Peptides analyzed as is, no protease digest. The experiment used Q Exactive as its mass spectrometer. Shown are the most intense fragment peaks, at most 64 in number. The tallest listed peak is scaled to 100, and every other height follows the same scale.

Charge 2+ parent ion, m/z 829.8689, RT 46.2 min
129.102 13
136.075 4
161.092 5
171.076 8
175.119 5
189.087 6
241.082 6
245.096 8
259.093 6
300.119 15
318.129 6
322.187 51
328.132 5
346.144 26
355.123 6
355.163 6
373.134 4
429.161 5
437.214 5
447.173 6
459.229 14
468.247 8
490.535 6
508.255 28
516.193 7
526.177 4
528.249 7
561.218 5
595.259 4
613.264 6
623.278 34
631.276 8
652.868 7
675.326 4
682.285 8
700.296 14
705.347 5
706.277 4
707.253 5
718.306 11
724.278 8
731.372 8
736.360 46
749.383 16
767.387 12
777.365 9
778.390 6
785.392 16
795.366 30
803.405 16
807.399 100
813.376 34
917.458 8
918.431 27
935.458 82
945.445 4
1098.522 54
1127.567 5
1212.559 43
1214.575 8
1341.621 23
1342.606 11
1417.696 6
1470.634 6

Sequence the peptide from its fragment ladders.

With m/z 829.8689 and charge 2+, the precursor has a neutral mass of 1657.723 Da.

Starting from water plus a proton (19.018), the y series reads from the C-terminus:
y1 175.119: +156.101 = R
y2 322.187: +147.068 = F
y3 437.214: +115.027 = D
y4 508.255: +71.041 = A
y5 623.278: +115.023 = D
y6 736.360: +113.082 = L/I
y7 807.399: +71.039 = A
y8 935.458: +128.059 = Q
y9 1098.522: +163.064 = Y
y10 1212.559: +114.037 = N
MH+ - last y ion: 446.17 = an open gap

Starting from a proton (1.007), the b series reads from the N-terminus:
b2 189.087: +188.080 = a gap, perhaps G + M, or S + T
b3 318.129: +129.042 = E
b4 447.173: +129.044 = E
b5 561.218: +114.045 = N
b6 724.278: +163.060 = Y

Result: <gap 188.080>EENYQALDADFR, incomplete where a mass is shown. Mass does not tell L from I, so L stands for either.

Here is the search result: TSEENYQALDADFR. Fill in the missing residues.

TS weighs 188.080, for the gap of 188.080.
Whole peptide: calculated 1657.722 Da, measured 1657.723.

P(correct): 99%
Annotated peaks: Imm-Y (136.08), a2 (161.09), b2-H2O (171.08), y1 (175.12), b2 (189.09), int. EE-H2O (241.08), int. EE (259.09), b3-H2O (300.12), b3 (318.13), y2 (322.19), int. EEN-H2O (355.12), int. EEN (373.13), b4-H2O (429.16), y3 (437.21), b4 (447.17), y8-H2O++ (459.23), y4 (508.26), b5 (561.22), y5 (623.28), b6-NH3 (707.25), b6 (724.28), y6 (736.36), y7 (807.40), y8-NH3 (918.43), y8 (935.46), y9 (1098.52), y10 (1212.56)